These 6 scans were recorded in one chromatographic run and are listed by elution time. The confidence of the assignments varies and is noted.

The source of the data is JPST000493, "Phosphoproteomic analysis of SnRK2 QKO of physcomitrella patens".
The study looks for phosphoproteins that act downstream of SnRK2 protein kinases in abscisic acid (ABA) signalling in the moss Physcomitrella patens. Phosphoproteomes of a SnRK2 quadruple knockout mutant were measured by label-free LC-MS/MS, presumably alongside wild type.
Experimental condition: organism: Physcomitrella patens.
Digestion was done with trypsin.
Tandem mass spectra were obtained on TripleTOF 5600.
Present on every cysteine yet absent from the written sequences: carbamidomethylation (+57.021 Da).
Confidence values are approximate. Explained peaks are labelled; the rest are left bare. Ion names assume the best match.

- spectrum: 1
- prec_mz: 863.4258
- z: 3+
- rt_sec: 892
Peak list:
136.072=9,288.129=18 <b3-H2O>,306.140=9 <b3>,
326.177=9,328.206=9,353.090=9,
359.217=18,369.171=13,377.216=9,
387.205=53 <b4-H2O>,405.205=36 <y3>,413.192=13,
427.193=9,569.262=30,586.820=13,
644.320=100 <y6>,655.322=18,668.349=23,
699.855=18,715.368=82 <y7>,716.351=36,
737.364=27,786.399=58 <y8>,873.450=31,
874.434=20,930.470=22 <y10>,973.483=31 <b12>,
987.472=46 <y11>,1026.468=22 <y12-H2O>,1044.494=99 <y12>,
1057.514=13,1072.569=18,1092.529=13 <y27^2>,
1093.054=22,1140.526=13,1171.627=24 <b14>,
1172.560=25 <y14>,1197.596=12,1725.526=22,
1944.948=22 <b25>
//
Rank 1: FASVPSGGGGGVVVSSAGAGGGSAAPAAEEK (prob. 90%)

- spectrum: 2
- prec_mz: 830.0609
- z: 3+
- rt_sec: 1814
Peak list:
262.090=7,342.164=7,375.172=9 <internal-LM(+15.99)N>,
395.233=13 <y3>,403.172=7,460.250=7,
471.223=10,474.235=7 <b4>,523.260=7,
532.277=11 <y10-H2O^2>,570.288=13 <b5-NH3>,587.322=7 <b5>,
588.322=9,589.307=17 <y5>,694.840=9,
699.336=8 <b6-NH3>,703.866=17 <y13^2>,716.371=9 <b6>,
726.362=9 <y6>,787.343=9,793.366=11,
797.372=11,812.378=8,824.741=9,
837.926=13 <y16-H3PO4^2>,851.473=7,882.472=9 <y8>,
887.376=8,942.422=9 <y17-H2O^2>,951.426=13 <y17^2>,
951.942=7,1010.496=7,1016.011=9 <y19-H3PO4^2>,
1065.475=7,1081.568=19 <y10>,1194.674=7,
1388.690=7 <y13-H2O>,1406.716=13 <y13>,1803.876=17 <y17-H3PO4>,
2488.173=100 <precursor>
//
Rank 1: VLM(+15.99)NLEAQS(+79.97)PDIAQGVHGHFTK (prob. 90%)

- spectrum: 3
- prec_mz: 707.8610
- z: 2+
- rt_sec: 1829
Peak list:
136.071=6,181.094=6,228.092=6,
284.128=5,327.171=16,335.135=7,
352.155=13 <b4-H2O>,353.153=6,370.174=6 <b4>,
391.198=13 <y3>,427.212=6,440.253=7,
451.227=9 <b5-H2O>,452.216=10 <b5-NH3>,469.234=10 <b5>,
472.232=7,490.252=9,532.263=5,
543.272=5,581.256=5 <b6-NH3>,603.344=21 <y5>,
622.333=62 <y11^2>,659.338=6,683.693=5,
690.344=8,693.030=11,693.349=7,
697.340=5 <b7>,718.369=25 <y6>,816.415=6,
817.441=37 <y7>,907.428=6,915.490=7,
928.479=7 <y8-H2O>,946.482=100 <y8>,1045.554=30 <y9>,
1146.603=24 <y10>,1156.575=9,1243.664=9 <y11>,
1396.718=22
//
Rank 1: GNPTVEVDLVTDR (prob. 99%)

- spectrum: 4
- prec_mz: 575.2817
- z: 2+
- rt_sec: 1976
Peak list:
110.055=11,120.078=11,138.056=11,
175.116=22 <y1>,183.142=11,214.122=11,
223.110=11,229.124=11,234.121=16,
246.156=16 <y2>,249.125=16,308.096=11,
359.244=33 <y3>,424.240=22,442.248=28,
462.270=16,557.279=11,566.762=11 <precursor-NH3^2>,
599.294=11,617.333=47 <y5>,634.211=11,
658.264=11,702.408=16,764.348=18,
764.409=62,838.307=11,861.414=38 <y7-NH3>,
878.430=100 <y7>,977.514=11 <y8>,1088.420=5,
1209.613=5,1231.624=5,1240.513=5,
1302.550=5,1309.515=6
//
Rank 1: GDVNFEELAR (prob. 95%)

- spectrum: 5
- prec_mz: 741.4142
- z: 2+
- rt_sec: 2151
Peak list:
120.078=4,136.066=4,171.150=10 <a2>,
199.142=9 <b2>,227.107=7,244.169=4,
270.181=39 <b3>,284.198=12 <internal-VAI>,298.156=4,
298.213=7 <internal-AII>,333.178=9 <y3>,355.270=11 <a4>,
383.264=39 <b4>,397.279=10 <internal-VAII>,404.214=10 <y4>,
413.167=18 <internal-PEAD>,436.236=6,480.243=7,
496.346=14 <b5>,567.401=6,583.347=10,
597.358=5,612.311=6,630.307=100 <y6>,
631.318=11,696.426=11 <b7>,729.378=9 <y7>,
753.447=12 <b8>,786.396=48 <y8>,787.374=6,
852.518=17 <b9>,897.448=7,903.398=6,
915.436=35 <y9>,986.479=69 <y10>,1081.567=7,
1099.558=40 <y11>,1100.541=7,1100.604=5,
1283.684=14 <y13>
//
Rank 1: VVAIIAEGVPEADAK (prob. 99%)

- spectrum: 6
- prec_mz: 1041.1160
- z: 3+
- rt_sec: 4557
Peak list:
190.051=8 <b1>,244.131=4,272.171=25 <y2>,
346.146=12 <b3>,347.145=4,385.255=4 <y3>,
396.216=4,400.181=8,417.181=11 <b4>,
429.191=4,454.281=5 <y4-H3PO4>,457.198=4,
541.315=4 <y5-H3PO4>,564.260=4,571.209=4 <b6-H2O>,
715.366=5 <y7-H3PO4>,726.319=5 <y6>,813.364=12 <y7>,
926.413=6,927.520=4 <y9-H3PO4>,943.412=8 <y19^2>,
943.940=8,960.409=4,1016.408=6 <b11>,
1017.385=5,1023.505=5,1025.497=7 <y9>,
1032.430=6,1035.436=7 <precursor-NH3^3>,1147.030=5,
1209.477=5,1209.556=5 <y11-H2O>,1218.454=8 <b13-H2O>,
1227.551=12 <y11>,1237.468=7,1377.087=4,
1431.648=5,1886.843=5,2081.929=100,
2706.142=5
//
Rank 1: (+42.01)-M(+15.99)VGAGDGPSGEGYPSSASASASDVLSSSS(+79.97)LPR (prob. 70%); or (+42.01)-M(+15.99)VGAGDGPSGEGYPSSASASASDVLSSS(+79.97)SLPR (prob. 15%); or (+42.01)-M(+15.99)VGAGDGPSGEGYPSSASASASDVLSS(+79.97)SSLPR (prob. 5%)
The fragments leave the site open.